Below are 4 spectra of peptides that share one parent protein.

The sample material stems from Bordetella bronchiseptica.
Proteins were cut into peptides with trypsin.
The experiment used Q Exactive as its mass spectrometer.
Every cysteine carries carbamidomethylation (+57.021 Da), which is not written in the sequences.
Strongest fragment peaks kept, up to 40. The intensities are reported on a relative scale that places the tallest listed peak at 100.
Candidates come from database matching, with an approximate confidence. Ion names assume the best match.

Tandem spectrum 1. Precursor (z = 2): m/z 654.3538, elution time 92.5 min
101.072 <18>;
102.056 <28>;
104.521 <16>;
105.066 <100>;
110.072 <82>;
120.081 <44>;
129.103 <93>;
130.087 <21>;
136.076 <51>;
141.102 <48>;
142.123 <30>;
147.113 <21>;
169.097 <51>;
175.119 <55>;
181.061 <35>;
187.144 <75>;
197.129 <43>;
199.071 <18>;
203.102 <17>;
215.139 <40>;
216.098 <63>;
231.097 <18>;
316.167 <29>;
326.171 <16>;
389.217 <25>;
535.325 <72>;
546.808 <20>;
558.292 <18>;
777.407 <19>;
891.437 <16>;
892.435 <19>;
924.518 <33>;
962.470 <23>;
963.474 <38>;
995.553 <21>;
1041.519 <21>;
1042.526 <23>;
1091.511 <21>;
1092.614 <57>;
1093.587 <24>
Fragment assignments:
147.11  y1 +K
535.33  y4 +PYK
924.52  y7 +FLE
995.55  y8 +A
1092.61  y9 +P
546.81  y9^2+
216.10  b2 +SQ
129.10  y1-H2O
130.09  y1-NH3
199.07  b2-NH3
316.17  int. PAF
389.22  int. PYK
558.29  int. PAFLE
101.07  imm Q
102.06  imm E
120.08  imm F
136.08  imm Y
Suggested sequence: SQPAFLEPYKK, 99%

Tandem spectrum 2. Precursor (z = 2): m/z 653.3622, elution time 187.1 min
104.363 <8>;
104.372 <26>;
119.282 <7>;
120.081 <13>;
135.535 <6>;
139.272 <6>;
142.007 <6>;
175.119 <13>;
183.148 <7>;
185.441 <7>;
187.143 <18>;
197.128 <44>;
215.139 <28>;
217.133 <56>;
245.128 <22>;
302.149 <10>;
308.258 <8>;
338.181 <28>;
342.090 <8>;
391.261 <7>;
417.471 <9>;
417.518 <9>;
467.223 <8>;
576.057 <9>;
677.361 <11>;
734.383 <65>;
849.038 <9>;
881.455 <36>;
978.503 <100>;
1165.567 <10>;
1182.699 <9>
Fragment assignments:
175.12  y1 +R
338.18  y2 +Y
467.22  y3 +E
677.36  y5 +PI
734.38  y6 +G
881.46  y7 +F
978.50  y8 +P
215.14  b2 +LT
197.13  b2-H2O
187.14  a2
217.13  int. PF-CO
245.13  int. PF
302.15  int. PFG
120.08  imm F
Suggested sequence: LTIPFGPIEYR, 99%

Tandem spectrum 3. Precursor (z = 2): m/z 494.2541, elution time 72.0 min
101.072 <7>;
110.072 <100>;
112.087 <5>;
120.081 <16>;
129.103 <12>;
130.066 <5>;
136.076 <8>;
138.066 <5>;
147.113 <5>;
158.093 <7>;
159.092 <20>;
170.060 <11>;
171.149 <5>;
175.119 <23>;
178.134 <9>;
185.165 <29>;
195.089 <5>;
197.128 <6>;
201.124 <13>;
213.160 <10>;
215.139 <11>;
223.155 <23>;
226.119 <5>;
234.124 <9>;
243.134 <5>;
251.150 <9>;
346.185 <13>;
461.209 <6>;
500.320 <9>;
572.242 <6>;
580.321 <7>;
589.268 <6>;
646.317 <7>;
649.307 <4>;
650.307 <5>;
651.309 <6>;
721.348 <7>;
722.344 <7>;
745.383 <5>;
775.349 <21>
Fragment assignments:
175.12  y1 +R
346.19  y3 +GN
461.21  y4 +D
589.27  y5 +Q
775.35  y6 +W
213.16  b2 +IV
158.09  y1-NH3
572.24  y5-NH3
185.17  a2
101.07  imm Q
112.09  imm R-NH3
159.09  imm W
Suggested sequence: IVWQDGNR, 99%

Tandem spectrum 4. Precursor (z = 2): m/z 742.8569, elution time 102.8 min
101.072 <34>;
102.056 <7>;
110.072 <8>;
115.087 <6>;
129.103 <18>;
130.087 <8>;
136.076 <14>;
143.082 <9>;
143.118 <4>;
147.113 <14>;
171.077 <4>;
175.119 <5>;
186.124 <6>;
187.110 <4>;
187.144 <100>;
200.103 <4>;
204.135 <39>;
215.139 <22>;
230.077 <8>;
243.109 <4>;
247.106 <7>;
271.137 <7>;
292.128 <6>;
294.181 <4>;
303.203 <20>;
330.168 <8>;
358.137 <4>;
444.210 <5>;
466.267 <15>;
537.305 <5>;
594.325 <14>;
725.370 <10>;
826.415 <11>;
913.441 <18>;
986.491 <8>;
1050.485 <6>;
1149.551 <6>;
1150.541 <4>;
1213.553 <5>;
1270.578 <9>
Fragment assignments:
147.11  y1 +K
204.14  y2 +G
303.20  y3 +V
466.27  y4 +Y
537.31  y5 +A
594.33  y6 +G
725.37  y7 +M
826.42  y8 +T
913.44  y9 +S
1270.58  y12 +DNQ
215.14  b2 +TL
330.17  b3 +D
444.21  b4 +N
129.10  y1-H2O
130.09  y1-NH3
186.12  y2-H2O
187.11  y2-NH3
187.14  a2
230.08  int. DN
243.11  int. NQ
292.13  int. GAY
358.14  int. DNQ
101.07  imm Q
136.08  imm Y
Suggested sequence: TLDNQSTMGAYVGK, 99%

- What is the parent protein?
  Receptor family ligand-binding protein (L490_1548, A0ABR4R950).

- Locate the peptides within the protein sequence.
  SQPAFLEPYKK (39-49), IVWQDGNR (132-139), LTIPFGPIEYR (343-353), TLDNQSTMGAYVGK (354-367).

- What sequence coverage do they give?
  44 of 402 residues; coverage 11%.